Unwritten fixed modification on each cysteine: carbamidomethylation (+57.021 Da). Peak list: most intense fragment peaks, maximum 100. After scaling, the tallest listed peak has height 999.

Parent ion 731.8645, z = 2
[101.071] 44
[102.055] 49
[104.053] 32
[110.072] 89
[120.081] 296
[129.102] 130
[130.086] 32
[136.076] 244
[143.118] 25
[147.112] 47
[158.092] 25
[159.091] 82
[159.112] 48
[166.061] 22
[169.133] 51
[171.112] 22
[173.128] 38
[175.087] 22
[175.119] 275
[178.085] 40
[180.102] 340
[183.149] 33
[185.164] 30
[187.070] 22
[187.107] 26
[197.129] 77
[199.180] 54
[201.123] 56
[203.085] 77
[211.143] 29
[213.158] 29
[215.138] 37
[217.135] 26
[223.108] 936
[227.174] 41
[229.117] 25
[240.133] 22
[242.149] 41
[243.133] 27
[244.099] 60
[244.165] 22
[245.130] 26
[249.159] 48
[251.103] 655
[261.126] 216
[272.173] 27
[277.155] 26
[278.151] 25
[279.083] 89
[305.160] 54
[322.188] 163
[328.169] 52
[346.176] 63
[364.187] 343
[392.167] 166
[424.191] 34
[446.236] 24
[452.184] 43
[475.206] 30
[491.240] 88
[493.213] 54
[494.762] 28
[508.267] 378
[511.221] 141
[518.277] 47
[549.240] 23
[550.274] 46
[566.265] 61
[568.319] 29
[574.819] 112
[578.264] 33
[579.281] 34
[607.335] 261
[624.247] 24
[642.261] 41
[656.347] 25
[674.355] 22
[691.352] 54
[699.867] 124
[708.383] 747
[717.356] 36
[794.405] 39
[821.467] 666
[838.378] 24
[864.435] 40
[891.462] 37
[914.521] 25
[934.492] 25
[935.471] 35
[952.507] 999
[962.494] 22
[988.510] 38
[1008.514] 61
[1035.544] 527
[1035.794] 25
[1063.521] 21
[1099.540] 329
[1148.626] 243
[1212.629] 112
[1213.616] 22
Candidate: SYLM[Oxidation]MLTVWFR, probability 99%
Modifications: oxidation on M4
Formula: C69H103N15O16S2
Precursor mass error: -0.3 ppm
Explained intensity: 79%
Cleavages seen: 9 of 10
Protein: 2-acylglycerol O-acyltransferase 2 (Mogat2, Q80W94)
Location: 137-147
Species: Mus musculus
Order not shown by the fragments: S1-Y2
Peaks accounted for:
104.053	imm M
120.081	imm F
136.076	imm Y
158.092	y1-NH3
159.091	imm W
173.128	int. TV-CO
175.119	y1
197.129	int. LT-H2O
201.123	int. TV
215.138	int. LT
217.135	int. ML-CO
223.108	a2
245.130	int. ML
249.159	int. YL-CO
251.103	b2
261.126	int. LM[Oxidation]
277.155	int. YL
279.083	int. M[Oxidation]M
305.160	y2-NH3
322.188	y2
346.176	b3-H2O
364.187	b3
392.167	int. LM[Oxidation]M
424.191	int. YLM[Oxidation]
491.240	y3-NH3
493.213	b4-H2O
508.267	y3
511.221	b4
518.277	y8-CH4SO++
550.274	y8++
578.264	b5-CH4SO
607.335	y4
624.247	b5-H2O
642.261	b5
691.352	y5-NH3
699.867	parent-CH4SO++
708.383	y5
821.467	y6
838.378	b7-H2O
891.462	b8-CH4SO
934.492	y7-H2O
952.507	y7
1035.544	y8-CH4SO
1099.540	y8
1148.626	y9-CH4SO
1212.629	y9

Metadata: The sample under study is from Mus musculus. Experimental condition: genotype: wild type; material: intestine; extract: integral membrane fraction (carbonate-extracted); time: adult. The enzyme used for digestion was trypsin.